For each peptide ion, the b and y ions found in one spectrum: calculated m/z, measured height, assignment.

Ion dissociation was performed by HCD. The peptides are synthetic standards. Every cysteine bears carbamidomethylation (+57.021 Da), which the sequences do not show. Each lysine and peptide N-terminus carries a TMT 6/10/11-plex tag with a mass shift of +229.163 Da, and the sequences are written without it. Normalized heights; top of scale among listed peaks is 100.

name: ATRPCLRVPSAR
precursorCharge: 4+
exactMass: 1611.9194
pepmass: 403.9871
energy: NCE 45
mzs: [167.098, 175.119, 215.624, 246.156, 279.682, 301.207, 328.208, 333.188, 362.213, 395.236, 399.751, 402.255, 408.223, 430.241, 438.247, 464.765, 479.766, 480.277, 528.293, 529.309, 558.356, 606.343, 655.409, 815.440, 928.524]
intensities: [1, 100, 9, 15, 18, 46, 8, 45, 12, 3, 4, 20, 20, 93, 1, 8, 11, 7, 25, 26, 2, 1, 2, 2, 3]
ion: ["y3 2+", "y1", "y4 2+", "y2", "b3 2+", "b1", "b4 2+", "y3", "b7 3+", "b8 3+", "y7 2+", "b2", "b5 2+", "y4", "y11 3+", "b6 2+", "y8 2+", "b11 3+", "y9 2+", "y5", "b3", "y10 2+", "b4", "b5", "b6"]

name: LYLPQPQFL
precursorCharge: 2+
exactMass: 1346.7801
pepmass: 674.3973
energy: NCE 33
mzs: [132.102, 279.170, 343.254, 407.229, 504.282, 506.318, 619.402, 716.454, 729.393, 844.513, 1069.624]
intensities: [1, 14, 8, 2, 27, 18, 73, 4, 2, 100, 9]
ion: ["y1", "y2", "b1", "y3", "y4", "b2", "b3", "b4", "y6", "b5", "b7"]

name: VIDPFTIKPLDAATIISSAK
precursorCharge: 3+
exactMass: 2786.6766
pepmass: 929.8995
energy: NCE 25
mzs: [329.239, 376.276, 442.323, 557.350, 621.377, 686.934, 734.461, 849.516, 885.034, 887.048, 920.553, 971.077, 1027.619, 1084.161, 1090.667, 1116.174, 1127.677, 1173.688, 1230.230, 1415.831]
intensities: [12, 6, 6, 62, 12, 44, 12, 69, 6, 6, 12, 12, 19, 12, 25, 100, 6, 12, 12, 12]
ion: ["b1", "y1", "b2", "b3", "y4", "b8 2+", "y5", "b11 2+", "b12 2+", "y13 2+", "b13 2+", "b14 2+", "b15 2+", "b16 2+", "y9", "y17 2+", "b17 2+", "y18 2+", "y19 2+", "y12"]

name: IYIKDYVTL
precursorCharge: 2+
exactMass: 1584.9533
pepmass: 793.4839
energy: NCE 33
mzs: [233.150, 343.254, 488.833, 506.318, 540.829, 546.347, 619.402, 627.879, 677.413, 727.937, 967.566, 1080.650, 1091.687, 1243.714, 1353.818]
intensities: [5, 23, 8, 11, 1, 100, 6, 51, 80, 34, 7, 6, 2, 17, 1]
ion: ["y2", "b1", "b4 2+", "b2", "y7 2+", "b5 2+", "b3", "b6 2+", "b7 2+", "b8 2+", "y6", "y7", "b5", "y8", "b7"]

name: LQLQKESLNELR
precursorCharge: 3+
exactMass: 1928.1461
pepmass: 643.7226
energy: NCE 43
mzs: [175.119, 266.148, 288.203, 343.254, 417.246, 471.313, 531.289, 535.360, 584.397, 599.882, 609.356, 643.398, 644.373, 673.385, 699.940, 712.456, 729.927, 731.405, 756.961, 793.957, 821.482, 860.447, 878.024, 1217.705, 1345.764, 1458.848]
intensities: [87, 1, 100, 53, 6, 57, 8, 15, 22, 21, 3, 26, 11, 5, 9, 15, 5, 24, 19, 6, 8, 11, 6, 2, 2, 2]
ion: ["y1", "y4 2+", "y2", "b1", "y3", "b2", "y4", "b5 2+", "b3", "b6 2+", "y8 2+", "b7 2+", "y5", "y9 2+", "b8 2+", "b4", "y10 2+", "y6", "b9 2+", "y11 2+", "b10 2+", "y7", "b11 2+", "y8", "y9", "y10"]